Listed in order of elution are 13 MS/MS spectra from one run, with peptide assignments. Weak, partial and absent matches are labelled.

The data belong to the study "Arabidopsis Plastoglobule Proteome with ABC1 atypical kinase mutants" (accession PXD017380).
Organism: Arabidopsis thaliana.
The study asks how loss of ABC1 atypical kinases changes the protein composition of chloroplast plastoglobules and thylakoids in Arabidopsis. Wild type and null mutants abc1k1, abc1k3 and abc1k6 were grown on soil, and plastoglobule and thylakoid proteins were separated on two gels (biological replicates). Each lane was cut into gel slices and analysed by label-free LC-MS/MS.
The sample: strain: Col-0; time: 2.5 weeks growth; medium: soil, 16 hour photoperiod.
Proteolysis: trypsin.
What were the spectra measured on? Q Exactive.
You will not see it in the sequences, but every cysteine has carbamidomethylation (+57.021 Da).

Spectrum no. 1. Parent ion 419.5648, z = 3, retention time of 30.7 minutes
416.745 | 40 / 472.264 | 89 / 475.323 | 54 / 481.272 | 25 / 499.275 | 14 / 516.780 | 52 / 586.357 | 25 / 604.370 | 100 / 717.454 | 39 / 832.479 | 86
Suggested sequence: no reliable match

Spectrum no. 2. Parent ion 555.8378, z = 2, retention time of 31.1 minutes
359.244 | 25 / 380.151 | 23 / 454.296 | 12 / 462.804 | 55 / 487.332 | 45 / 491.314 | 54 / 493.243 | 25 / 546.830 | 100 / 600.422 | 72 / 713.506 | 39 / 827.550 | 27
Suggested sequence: EGPNLLKLAR
Confidence in the match: very strong
Competing matches: none in contention
Ions assigned:
359.244 | 25 (y3) / 380.151 | 23 (?) / 454.296 | 12 (y8-NH3++) / 462.804 | 55 (y8++) / 487.332 | 45 (y4) / 491.314 | 54 (y9++) / 493.243 | 25 (b5-H2O) / 546.830 | 100 (p-H2O++) / 600.422 | 72 (y5) / 713.506 | 39 (y6) / 827.550 | 27 (y7)

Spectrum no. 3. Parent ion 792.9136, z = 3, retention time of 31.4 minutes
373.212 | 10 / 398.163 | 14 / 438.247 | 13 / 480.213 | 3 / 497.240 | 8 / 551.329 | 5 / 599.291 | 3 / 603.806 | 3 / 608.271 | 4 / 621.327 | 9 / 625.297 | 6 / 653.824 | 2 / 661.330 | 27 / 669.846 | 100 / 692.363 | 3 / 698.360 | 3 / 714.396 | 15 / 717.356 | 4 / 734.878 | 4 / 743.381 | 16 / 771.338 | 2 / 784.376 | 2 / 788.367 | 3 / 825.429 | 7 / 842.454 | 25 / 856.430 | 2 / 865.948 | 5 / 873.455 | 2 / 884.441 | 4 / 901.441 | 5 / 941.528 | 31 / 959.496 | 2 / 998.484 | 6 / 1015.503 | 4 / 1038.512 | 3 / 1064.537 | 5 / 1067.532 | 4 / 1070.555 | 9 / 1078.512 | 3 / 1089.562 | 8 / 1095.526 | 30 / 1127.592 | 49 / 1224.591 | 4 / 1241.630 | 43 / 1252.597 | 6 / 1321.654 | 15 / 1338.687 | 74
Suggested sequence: none found

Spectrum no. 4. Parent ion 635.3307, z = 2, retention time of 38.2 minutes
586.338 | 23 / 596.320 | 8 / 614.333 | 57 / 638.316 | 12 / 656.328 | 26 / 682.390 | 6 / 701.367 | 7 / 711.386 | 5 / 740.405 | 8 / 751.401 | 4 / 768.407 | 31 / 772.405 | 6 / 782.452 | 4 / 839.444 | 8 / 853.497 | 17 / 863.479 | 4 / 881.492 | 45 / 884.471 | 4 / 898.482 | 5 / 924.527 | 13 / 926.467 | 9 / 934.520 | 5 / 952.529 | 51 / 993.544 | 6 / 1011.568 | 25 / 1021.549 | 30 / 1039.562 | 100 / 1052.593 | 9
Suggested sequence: no peptide assigned

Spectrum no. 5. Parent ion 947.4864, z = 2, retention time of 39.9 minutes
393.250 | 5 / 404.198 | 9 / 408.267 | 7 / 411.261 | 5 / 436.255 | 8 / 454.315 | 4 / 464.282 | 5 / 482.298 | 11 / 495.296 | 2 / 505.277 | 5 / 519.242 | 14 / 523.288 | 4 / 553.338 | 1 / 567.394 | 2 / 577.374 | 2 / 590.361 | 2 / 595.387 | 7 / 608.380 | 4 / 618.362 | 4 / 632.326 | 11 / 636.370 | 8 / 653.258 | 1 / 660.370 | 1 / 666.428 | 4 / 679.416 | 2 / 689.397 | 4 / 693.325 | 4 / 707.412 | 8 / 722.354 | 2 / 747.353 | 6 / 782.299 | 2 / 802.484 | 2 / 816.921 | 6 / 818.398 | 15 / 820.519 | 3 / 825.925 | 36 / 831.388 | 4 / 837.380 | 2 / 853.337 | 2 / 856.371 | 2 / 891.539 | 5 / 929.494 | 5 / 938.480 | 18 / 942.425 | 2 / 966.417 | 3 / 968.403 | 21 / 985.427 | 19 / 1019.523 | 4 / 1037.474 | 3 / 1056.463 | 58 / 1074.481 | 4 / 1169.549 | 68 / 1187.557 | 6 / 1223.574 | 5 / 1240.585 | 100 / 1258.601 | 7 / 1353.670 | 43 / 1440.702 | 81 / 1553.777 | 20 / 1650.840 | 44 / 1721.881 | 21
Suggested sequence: no confident match

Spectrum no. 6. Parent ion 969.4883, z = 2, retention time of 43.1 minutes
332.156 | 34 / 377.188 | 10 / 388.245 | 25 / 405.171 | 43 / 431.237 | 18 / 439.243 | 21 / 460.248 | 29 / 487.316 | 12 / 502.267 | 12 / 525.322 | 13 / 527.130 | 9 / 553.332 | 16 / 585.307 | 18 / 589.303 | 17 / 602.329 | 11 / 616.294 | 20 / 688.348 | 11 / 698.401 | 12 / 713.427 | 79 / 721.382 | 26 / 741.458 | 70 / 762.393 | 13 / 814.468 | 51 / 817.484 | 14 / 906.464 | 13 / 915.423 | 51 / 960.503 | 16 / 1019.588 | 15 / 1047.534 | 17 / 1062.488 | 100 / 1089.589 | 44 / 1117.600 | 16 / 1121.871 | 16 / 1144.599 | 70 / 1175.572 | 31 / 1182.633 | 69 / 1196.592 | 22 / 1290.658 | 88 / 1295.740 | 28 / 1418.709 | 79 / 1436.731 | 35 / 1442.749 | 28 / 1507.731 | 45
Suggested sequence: no peptide assigned

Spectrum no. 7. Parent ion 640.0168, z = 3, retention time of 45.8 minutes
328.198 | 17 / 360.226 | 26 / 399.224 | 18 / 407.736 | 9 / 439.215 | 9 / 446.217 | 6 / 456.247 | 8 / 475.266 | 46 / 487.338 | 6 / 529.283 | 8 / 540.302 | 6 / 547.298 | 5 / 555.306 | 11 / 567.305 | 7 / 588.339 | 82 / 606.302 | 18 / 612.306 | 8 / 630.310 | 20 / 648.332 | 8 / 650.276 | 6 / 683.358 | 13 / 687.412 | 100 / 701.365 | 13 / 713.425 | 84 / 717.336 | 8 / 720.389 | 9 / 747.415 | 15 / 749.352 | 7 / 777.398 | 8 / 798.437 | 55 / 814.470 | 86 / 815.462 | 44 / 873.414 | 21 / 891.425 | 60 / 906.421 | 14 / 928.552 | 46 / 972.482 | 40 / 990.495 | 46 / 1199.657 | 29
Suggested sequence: AGLFGTTAGDVLQVIDVNK
Confidence in the match: very strong
Competing matches: none in contention
Ions assigned:
328.198 | 17 (?) / 360.226 | 26 (y3) / 399.224 | 18 (y7-H2O++) / 407.736 | 9 (?) / 439.215 | 9 (?) / 446.217 | 6 (?) / 456.247 | 8 (int(DVLQ)) / 475.266 | 46 (?) / 487.338 | 6 (?) / 529.283 | 8 (b6-H2O) / 540.302 | 6 (?) / 547.298 | 5 (b6) / 555.306 | 11 (?) / 567.305 | 7 (?) / 588.339 | 82 (y5) / 606.302 | 18 (?) / 612.306 | 8 (?) / 630.310 | 20 (?) / 648.332 | 8 (b7) / 650.276 | 6 (?) / 683.358 | 13 (?) / 687.412 | 100 (y6) / 701.365 | 13 (b8-H2O) / 713.425 | 84 (?) / 717.336 | 8 (?) / 720.389 | 9 (?) / 747.415 | 15 (?) / 749.352 | 7 (?) / 777.398 | 8 (?) / 798.437 | 55 (y7-NH3) / 814.470 | 86 (?) / 815.462 | 44 (y7) / 873.414 | 21 (b10-H2O) / 891.425 | 60 (b10) / 906.421 | 14 (?) / 928.552 | 46 (y8) / 972.482 | 40 (b11-H2O) / 990.495 | 46 (b11) / 1199.657 | 29 (y11)

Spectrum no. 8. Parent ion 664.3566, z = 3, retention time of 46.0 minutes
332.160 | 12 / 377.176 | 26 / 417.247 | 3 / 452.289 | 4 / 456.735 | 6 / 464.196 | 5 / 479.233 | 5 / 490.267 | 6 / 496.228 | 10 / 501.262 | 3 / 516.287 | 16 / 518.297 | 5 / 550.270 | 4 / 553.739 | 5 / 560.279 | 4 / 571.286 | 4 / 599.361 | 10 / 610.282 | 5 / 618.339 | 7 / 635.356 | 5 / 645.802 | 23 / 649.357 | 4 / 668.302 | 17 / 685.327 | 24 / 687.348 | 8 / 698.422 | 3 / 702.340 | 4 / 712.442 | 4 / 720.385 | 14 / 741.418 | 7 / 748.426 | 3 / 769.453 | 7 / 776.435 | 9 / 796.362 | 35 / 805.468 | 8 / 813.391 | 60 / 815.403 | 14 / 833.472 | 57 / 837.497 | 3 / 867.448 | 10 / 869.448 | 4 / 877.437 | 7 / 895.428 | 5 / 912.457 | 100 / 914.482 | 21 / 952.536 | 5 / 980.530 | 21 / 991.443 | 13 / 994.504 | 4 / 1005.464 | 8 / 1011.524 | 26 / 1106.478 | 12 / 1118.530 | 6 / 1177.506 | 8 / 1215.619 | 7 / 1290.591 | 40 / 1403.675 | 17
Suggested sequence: not identified

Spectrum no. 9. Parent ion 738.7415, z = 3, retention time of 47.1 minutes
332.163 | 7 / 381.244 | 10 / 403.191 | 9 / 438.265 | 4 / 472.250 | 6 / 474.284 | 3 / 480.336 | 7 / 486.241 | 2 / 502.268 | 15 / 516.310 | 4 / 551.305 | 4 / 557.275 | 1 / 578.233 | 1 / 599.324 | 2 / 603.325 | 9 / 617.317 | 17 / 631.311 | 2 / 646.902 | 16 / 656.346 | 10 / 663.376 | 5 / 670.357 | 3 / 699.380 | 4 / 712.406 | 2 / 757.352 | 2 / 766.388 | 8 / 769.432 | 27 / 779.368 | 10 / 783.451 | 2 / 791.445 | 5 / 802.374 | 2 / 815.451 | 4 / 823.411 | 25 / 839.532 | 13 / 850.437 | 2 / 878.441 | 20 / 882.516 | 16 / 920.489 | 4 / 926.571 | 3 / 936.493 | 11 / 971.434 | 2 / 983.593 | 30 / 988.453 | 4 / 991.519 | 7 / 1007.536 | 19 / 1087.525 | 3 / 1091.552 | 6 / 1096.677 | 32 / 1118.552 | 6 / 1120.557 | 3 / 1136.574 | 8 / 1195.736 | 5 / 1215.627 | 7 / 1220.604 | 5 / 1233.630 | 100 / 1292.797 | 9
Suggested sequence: no confident match
Several fragments fit a peptide of similar m/z: LGEHNIDVLEGNEQFINAAK (3+), giving 516.310 (y5) | 779.368 (b7) | 791.445 (y7) | 878.441 (b8) | 920.489 (y8) | 991.519 (b9) | 1091.552 (y10) | 1120.557 (b10)

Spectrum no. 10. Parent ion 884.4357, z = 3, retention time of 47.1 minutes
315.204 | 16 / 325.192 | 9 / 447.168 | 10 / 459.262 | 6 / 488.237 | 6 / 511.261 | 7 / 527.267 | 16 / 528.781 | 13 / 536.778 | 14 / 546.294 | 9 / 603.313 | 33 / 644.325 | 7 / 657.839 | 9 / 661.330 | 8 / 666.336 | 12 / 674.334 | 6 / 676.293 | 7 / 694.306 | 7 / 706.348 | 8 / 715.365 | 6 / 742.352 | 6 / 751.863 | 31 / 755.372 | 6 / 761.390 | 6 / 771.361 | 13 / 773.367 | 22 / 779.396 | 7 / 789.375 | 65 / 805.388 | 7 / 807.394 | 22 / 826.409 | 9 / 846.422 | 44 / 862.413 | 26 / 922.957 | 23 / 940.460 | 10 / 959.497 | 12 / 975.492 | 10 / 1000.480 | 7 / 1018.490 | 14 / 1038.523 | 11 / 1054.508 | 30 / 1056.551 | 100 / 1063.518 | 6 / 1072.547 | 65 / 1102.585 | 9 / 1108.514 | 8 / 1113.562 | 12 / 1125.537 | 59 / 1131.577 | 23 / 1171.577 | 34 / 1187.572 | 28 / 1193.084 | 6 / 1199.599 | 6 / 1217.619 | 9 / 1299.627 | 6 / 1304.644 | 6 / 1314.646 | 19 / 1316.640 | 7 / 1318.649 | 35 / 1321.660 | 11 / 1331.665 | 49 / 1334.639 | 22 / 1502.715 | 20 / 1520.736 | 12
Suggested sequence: not identified

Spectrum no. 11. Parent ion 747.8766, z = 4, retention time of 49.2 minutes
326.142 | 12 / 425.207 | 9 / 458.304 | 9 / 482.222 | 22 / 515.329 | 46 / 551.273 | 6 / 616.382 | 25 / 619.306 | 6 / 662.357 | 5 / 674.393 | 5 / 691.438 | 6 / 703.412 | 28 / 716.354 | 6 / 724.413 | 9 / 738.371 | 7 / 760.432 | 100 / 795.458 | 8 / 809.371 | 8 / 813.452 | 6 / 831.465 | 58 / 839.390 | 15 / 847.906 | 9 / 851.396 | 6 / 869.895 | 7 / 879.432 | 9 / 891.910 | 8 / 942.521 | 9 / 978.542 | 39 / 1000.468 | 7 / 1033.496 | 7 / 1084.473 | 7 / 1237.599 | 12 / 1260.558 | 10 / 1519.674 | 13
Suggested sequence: none found

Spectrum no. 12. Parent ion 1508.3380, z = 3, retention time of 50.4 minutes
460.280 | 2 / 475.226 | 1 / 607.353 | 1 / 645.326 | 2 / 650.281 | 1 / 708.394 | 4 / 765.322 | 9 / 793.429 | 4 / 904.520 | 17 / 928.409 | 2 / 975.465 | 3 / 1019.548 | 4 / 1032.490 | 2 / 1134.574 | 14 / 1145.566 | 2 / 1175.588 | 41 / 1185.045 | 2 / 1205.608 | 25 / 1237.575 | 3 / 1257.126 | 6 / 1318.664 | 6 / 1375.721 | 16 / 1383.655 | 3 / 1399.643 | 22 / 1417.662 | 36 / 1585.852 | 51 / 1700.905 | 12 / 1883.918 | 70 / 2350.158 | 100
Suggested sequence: not identified

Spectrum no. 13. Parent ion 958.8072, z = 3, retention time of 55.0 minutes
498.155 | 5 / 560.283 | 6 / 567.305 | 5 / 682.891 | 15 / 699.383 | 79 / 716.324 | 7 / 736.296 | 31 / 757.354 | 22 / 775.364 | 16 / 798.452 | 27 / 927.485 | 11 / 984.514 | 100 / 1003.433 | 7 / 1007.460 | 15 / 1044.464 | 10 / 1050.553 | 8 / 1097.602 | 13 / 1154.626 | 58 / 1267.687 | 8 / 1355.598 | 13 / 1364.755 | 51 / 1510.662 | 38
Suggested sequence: no reliable match